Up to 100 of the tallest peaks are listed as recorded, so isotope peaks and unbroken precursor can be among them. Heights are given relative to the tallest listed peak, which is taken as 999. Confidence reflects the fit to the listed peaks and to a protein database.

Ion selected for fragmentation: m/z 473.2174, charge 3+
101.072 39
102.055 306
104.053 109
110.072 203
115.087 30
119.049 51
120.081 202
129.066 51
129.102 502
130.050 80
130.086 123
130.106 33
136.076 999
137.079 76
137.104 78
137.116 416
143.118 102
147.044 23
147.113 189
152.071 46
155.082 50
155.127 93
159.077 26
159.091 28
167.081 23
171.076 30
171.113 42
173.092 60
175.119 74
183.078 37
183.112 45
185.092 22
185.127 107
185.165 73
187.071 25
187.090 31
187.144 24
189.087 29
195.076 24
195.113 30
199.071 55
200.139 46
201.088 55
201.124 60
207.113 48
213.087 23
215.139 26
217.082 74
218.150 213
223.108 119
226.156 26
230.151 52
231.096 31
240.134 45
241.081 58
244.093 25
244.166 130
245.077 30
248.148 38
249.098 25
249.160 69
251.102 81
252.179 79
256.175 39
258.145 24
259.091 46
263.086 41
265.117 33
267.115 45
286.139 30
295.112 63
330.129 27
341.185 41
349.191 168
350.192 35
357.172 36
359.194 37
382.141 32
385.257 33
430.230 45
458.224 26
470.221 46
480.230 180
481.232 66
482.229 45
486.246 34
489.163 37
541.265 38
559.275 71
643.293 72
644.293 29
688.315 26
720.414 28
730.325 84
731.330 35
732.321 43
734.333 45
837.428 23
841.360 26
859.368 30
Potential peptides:
* TKEAEESYMMAK: 0.99
Chemical formula: C59H96N14O22S2; Share of listed intensity explained: 49%; Protein: Protein O-mannosyl-transferase TMTC3 (TMTC3, Q6ZXV5); Position in protein: 496-507; Protein's organism: Homo sapiens
Fragment assignments: 147.11 y1; 218.15 y2; 349.19 y3; 480.23 y4; 643.29 y5; 730.33 y6; 859.37 y7; 230.15 b2; 359.19 b3; 430.23 b4; 559.28 b5; 688.32 b6; 129.10 y1-H2O; 130.09 y1-NH3; 200.14 y2-H2O; 201.12 y2-NH3; 841.36 y7-H2O; 341.19 b3-H2O; 541.27 b5-H2O; 330.13 internal-EAE; 382.14 internal-SYM; 458.22 internal-KEAE; 102.06 imm E; 104.05 imm M; 136.08 imm Y; 130.11 y1-H2O iso1; 137.08 imm Y iso1; 350.19 y3 iso1; 481.23 y4 iso1; 644.29 y5 iso1; 731.33 y6 iso1

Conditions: Species of origin: Homo sapiens. Experimental condition: material: breast tumour tissue (FFPE) spiked with super-SILAC mix. Digestion of the proteins employed trypsin. For these spectra the fragmentation method was HCD.